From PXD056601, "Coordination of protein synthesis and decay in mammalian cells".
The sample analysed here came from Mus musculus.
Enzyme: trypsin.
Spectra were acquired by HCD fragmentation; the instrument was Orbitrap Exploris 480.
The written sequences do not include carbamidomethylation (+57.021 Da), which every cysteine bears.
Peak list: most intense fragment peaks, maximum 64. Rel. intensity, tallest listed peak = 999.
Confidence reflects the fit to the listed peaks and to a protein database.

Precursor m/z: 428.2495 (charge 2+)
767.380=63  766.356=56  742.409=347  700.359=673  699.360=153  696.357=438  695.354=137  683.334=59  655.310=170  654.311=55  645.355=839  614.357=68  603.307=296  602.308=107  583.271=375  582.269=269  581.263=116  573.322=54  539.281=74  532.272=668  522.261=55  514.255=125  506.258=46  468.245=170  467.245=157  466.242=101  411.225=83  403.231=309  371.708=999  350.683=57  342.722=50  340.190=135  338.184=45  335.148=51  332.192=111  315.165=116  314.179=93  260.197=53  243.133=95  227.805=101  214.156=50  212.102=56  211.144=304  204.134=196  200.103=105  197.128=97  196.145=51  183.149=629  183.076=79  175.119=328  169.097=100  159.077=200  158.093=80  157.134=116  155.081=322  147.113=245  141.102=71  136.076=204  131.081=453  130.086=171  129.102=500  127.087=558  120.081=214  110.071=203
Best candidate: LPLEAQGK
Est. probability: 0.99
Alternatives: nothing close
Calculated mass: 854.4862 Da
Precursor error: -2.0 ppm
Explained intensity: 43%
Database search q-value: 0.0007
From protein: Ubiquitin-protein ligase E3A (Ube3a, O08759)
Location: 311-318
Taxon: Mus musculus
Identified fragments:
y1-H2O: 129.10
y1-NH3: 130.09
y1: 147.11
a2: 183.15
y2: 204.13
b2: 211.14
y6-H2O++: 314.18
y3-NH3: 315.17
y3: 332.19
y7++: 371.71
y4: 403.23
internal-PLEA: 411.23
y5: 532.27
internal-PLEAQ: 539.28
y6: 645.36
y7: 742.41